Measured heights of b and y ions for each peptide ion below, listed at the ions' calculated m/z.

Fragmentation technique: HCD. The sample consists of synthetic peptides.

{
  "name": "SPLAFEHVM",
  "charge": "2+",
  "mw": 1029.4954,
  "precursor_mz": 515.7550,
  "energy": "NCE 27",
  "msms": [[150.058,9,"y1"],[185.092,48,"b2"],[249.127,13,"y2"],[298.176,36,"b3"],[369.213,25,"b4"],[386.186,18,"y3"],[391.695,23,"b7++"],[423.713,7,"y7++"],[441.229,11,"b8++"],[472.239,78,"y8++"],[515.228,10,"y4"],[645.324,5,"b6"],[662.297,54,"y5"],[733.334,100,"y6"],[782.383,19,"b7"],[846.418,71,"y7"],[881.452,3,"b8"],[943.471,4,"y8"]]
}

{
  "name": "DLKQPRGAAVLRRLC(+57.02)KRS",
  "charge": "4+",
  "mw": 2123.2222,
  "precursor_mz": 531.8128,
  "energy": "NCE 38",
  "msms": [[106.050,32,"y1"],[184.097,3,"y4+++"],[229.118,11,"b2"],[243.140,2,"b4++"],[410.235,5,"y6++"],[488.285,3,"y7++"],[547.326,38,"y14+++"],[579.002,18,"b15+++"],[590.013,51,"y15+++"],[621.700,8,"b16+++"],[632.711,100,"y16+++"],[663.361,4,"y5"],[670.406,5,"y17+++"],[673.734,4,"b17+++"]]
}

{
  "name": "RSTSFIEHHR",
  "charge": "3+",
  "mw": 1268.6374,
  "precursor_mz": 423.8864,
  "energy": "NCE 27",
  "msms": [[156.593,1,"y2++"],[175.119,27,"y1"],[225.122,29,"y3++"],[289.643,7,"y4++"],[290.148,2,"b5++"],[312.178,29,"y2"],[345.188,1,"b3"],[346.185,9,"y5++"],[346.690,4,"b6++"],[419.720,3,"y6++"],[432.220,31,"b4"],[449.237,47,"y3"],[479.741,9,"b8++"],[513.759,4,"y8++"],[548.270,6,"b9++"],[557.275,7,"y9++"],[578.279,62,"y4"],[579.289,100,"b5"],[691.363,16,"y5"],[692.373,27,"b6"],[821.415,23,"b7"],[838.432,2,"y6"],[958.474,9,"b8"]]
}

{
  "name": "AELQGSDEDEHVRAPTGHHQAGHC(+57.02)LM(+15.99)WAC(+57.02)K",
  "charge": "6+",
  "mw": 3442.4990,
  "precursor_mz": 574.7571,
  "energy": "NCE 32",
  "msms": [[147.113,16,"y1"],[201.087,100,"b2"],[307.143,29,"y2"],[314.171,12,"b3"],[378.181,16,"y3"],[492.709,8,"y7++"],[499.251,4,"b5"],[505.553,25,"y12+++"],[551.240,3,"y13+++"],[561.238,6,"y8++"],[564.260,25,"y4"],[570.247,6,"y14+++"],[625.267,10,"y10++"],[689.297,9,"y11++"],[701.310,8,"b7"],[711.295,30,"y5"],[711.993,7,"y18+++"],[732.334,6,"b20+++"],[745.016,6,"y19+++"],[757.826,10,"y12++"],[790.702,7,"y20+++"],[824.379,9,"y6"],[872.058,8,"y22+++"],[915.073,5,"y23+++"],[953.415,8,"y24+++"],[984.410,7,"y7"]]
}

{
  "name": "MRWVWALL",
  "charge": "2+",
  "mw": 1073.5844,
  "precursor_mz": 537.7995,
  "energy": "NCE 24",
  "msms": [[132.102,42,"y1"],[245.186,35,"y2"],[415.710,26,"b6++"],[472.252,39,"b7++"],[759.376,22,"b5"],[830.413,100,"b6"],[943.497,64,"b7"]]
}

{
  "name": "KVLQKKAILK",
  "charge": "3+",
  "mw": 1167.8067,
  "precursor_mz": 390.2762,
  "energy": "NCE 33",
  "msms": [[147.113,100,"y1"],[228.171,10,"b2"],[260.197,60,"y2"],[373.281,17,"y3"],[398.774,8,"b7++"],[414.787,10,"y7++"],[444.318,65,"y4"],[455.316,11,"b8++"],[469.313,13,"b4"],[471.329,66,"y8++"],[511.858,12,"b9++"],[520.863,52,"y9++"],[572.413,55,"y5"],[597.408,13,"b5"],[700.508,51,"y6"],[796.540,14,"b7"],[828.567,28,"y7"],[909.624,7,"b8"],[941.651,7,"y8"]]
}

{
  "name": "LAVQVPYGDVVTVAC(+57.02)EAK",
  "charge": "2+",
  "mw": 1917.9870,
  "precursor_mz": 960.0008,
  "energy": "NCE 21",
  "msms": [[147.113,1,"y1"],[185.128,3,"b2"],[218.150,1,"y2"],[284.197,8,"b3"],[412.255,34,"b4"],[507.223,3,"y4"],[511.324,82,"b5"],[578.260,8,"y5"],[608.377,2,"b6"],[677.329,1,"y6"],[704.842,9,"y13++"],[754.377,4,"y14++"],[771.440,2,"b7"],[778.376,5,"y7"],[818.406,6,"y15++"],[828.461,1,"b8"],[867.940,4,"y16++"],[877.445,2,"y8"],[943.488,2,"b9"],[976.513,3,"y9"],[1091.540,2,"y10"],[1141.625,2,"b11"],[1148.562,3,"y11"],[1311.625,3,"y12"],[1341.741,1,"b13"],[1408.678,100,"y13"],[1507.746,8,"y14"]]
}

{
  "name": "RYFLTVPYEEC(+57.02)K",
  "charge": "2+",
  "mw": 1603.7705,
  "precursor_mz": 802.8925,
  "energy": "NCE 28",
  "msms": [[147.113,11,"y1"],[307.143,49,"y2"],[320.172,1,"b2"],[436.186,15,"y3"],[439.250,2,"b7++"],[467.240,4,"b3"],[565.229,10,"y4"],[580.324,6,"b4"],[585.303,1,"b9++"],[681.372,11,"b5"],[728.292,3,"y5"],[780.440,100,"b6"],[825.345,91,"y6"],[877.493,2,"b7"],[924.413,6,"y7"],[1025.461,4,"y8"],[1040.556,14,"b8"],[1138.545,2,"y9"],[1169.599,24,"b9"],[1298.642,44,"b10"],[1448.677,3,"y11"],[1458.672,13,"b11"]]
}

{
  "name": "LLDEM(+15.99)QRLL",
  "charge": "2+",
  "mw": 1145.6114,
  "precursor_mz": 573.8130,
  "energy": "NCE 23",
  "msms": [[132.102,2,"y1"],[227.175,51,"b2"],[245.186,8,"y2"],[338.694,1,"y5++"],[342.202,13,"b3"],[401.287,10,"y3"],[403.215,2,"y6++"],[451.724,25,"b7++"],[460.729,16,"y7++"],[471.245,6,"b4"],[508.266,44,"b8++"],[517.271,24,"y8++"],[529.346,12,"y4"],[618.280,4,"b5"],[676.381,13,"y5"],[746.339,2,"b6"],[805.424,14,"y6"],[902.440,12,"b7"],[920.451,100,"y7"],[1015.524,3,"b8"],[1033.535,9,"y8"]]
}

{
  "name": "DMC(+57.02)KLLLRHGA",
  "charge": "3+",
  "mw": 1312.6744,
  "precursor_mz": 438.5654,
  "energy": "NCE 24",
  "msms": [[147.076,10,"y2"],[247.075,6,"b2"],[277.164,3,"y5++"],[284.135,3,"y3"],[333.706,5,"y6++"],[390.248,4,"y7++"],[407.105,3,"b3"],[440.236,10,"y4"],[454.295,15,"y8++"],[534.311,100,"y9++"],[535.200,4,"b4"],[553.320,19,"y5"],[584.310,21,"b9++"],[599.831,12,"y10++"],[612.821,4,"b10++"],[648.284,8,"b5"],[666.405,10,"y6"],[779.489,5,"y7"]]
}

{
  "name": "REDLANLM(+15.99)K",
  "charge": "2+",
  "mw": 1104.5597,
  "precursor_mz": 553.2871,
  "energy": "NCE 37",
  "msms": [[147.113,24,"y1"],[286.151,3,"b2"],[293.153,5,"b5++"],[294.148,16,"y2"],[350.175,3,"b6++"],[401.178,23,"b3"],[406.717,2,"b7++"],[407.232,4,"y3"],[514.262,19,"b4"],[585.299,29,"b5"],[699.342,100,"b6"],[812.426,37,"b7"],[959.461,3,"b8"]]
}